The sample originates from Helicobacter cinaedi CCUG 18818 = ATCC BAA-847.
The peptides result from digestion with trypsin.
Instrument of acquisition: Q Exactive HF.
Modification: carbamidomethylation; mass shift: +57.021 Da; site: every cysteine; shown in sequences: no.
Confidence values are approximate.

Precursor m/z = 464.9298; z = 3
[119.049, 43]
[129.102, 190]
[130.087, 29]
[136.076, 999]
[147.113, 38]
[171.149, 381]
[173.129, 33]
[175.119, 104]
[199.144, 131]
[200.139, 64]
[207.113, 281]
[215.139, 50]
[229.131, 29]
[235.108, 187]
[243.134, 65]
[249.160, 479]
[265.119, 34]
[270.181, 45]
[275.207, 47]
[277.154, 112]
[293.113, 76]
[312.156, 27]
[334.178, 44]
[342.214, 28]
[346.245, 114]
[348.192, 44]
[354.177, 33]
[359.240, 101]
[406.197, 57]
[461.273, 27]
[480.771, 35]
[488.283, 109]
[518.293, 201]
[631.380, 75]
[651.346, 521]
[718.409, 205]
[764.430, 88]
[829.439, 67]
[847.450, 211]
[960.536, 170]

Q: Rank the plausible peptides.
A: VVAYLESIGDAKK
How sure: 99%
Close rivals: n/a

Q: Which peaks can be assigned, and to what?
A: 147.113 -> y1, 275.207 -> y2, 346.245 -> y3, 461.273 -> y4, 518.293 -> y5, 631.380 -> y6, 718.409 -> y7, 847.450 -> y8, 960.536 -> y9, 480.771 -> y9++, 199.144 -> b2, 270.181 -> b3, 129.102 -> y1-H2O, 130.087 -> y1-NH3, 829.439 -> y8-H2O, 171.149 -> a2, 200.139 -> AK internal, 207.113 -> AY-CO internal, 215.139 -> LE-CO internal, 235.108 -> AY internal, 243.134 -> LE internal, 334.178 -> VAY internal, 348.192 -> AYL internal, 406.197 -> YLE internal, 136.076 -> Y immonium
Looks chimeric with: YLYEIAR [z=2] - 175.119 -> y1, 277.154 -> b2, 359.240 -> y3, 488.283 -> y4, 651.346 -> y5, 764.430 -> y6